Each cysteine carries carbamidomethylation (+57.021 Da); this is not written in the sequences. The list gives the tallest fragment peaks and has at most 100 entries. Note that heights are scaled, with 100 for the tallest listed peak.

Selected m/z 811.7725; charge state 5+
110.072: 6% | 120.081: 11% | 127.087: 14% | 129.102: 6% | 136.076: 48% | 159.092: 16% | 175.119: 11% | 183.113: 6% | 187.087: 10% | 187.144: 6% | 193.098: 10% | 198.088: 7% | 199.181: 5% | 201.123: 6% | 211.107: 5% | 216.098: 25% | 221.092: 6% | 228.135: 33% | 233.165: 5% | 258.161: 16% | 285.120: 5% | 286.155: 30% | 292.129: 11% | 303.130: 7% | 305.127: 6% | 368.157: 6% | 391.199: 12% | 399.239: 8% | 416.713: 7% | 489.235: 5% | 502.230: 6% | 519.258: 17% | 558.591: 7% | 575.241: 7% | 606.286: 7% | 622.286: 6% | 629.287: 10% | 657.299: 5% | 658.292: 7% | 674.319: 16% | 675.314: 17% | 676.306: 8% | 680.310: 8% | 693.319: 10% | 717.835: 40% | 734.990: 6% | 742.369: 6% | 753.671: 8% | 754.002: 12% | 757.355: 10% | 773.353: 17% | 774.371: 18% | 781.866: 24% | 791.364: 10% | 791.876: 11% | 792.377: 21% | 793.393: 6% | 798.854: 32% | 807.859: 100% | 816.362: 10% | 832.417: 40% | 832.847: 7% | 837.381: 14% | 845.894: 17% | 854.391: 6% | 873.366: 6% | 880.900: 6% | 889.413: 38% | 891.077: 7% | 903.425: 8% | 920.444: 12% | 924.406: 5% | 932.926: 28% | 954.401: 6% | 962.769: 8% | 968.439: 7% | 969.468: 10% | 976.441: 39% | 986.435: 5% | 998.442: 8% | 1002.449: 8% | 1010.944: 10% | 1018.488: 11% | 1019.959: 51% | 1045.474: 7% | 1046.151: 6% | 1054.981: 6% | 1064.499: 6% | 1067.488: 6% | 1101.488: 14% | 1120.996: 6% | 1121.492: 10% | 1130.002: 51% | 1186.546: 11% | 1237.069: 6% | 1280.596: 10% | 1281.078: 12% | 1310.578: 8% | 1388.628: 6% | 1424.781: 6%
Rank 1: LNYQSSVQGSSQSQSTLGYSSSSQQSSQYHPSHQAHR isolated at M+1 [likely] or LNYQSSVQGSSQSQ[Deamidated]STLGYSSSSQQSSQYHPSHQAHR [unlikely]
Observed mass: 4053.826 Da (M+1 peak)
Peak identities, assuming the first: 175.119 -> y1, 832.417 -> y7, 416.713 -> y7(2+), 969.468 -> y8, 674.319 -> y11(2+), 717.835 -> y12(2+), 781.866 -> y13(2+), 845.894 -> y14(2+), 889.413 -> y15(2+), 932.926 -> y16(2+), 622.286 -> y16(3+), 976.441 -> y17(2+), 1019.959 -> y18(2+), 680.310 -> y18(3+), 1101.488 -> y19(2+), 1130.002 -> y20(2+), 753.671 -> y20(3+), 1186.546 -> y21(2+), 791.364 -> y21(3+), 1237.069 -> y22(2+), 1280.596 -> y23(2+), 968.439 -> y26(3+), 1045.474 -> y29(3+), 228.135 -> b2, 391.199 -> b3, 519.258 -> b4, 606.286 -> b5, 693.319 -> b6, 920.444 -> b8, 1064.499 -> b10, 773.353 -> y13-NH3(2+), 837.381 -> y14-NH3(2+), 880.900 -> y15-NH3(2+), 924.406 -> y16-NH3(2+), 1010.944 -> y18-H2O(2+), 1120.996 -> y20-H2O(2+), 1121.492 -> y20-NH3(2+), 211.107 -> b2-NH3, 502.230 -> b4-NH3, 675.314 -> b6-H2O, 774.371 -> b7-H2O, 903.425 -> b8-NH3, 193.098 -> int(GY-CO), 198.088 -> int(QS-H2O), 216.098 -> int(QS), 221.092 -> int(GY), 285.120 -> int(QSS-H2O), 292.129 -> int(YQ), 303.130 -> int(QSS), 110.072 -> H immonium, 136.076 -> Y immonium, 754.002 -> y20(3+) iso1

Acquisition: The sample was prepared from Homo sapiens. Digestion was done with trypsin. Precursor fragmentation: HCD.